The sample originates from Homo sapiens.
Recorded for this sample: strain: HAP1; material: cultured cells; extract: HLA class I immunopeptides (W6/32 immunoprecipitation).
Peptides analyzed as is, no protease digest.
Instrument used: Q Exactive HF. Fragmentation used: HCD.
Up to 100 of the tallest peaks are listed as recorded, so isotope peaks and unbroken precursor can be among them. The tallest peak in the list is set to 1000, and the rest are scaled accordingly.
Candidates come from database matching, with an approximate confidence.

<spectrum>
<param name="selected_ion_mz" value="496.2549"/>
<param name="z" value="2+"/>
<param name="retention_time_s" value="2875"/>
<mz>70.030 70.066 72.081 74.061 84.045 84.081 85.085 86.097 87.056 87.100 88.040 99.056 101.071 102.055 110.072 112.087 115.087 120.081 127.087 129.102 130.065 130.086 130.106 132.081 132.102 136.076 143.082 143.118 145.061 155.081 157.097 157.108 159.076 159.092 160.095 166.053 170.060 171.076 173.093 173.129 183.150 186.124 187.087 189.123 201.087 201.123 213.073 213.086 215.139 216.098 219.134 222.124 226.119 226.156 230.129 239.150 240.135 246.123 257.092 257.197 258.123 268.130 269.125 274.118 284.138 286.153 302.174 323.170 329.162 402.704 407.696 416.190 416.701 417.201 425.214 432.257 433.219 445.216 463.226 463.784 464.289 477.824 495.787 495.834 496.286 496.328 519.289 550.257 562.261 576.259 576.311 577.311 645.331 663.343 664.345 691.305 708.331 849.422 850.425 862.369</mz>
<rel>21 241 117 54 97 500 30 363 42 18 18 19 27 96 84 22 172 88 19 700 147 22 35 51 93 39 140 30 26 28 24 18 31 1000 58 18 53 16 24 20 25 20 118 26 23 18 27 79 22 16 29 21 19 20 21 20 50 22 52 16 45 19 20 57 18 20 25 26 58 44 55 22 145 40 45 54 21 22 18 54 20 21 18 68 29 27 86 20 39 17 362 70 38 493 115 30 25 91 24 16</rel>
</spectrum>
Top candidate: AAWSGSGRSL
Confidence in the match: near certain, 99%
Could also be: none found
Modifications: none
Precursor mass error: +7.0 ppm
Explained intensity: 49%
Bonds covered: 7 of 9
Source protein: Essential MCU regulator, mitochondrial (SMDT1, Q9H4I9)
Observed mass: 990.495 Da
Assignments: Imm-L/I = 86.097 | Imm-L/I+i = 87.100 | Imm-R-NH3 = 112.087 | a2 = 115.087 | y1 = 132.102 | b2 = 143.082 | int SG = 145.061 | Imm-W = 159.092 | Imm-W+i = 160.095 | y2-H2O = 201.123 | y2 = 219.134 | int AW-CO = 230.129 | int WS-CO = 246.123 | int AW = 258.123 | int WS = 274.118 | y7-H2O(2+) = 323.170 | b3 = 329.162 | b4 = 416.190 | y8-NH3(2+) = 416.701 | y8-NH3(2+)+i = 417.201 | y8(2+) = 425.214 | y4 = 432.257 | y5 = 519.289 | y6 = 576.311 | y6+i = 577.311 | y7-H2O = 645.331 | y7 = 663.343 | y7+i = 664.345 | y8 = 849.422 | y8+i = 850.425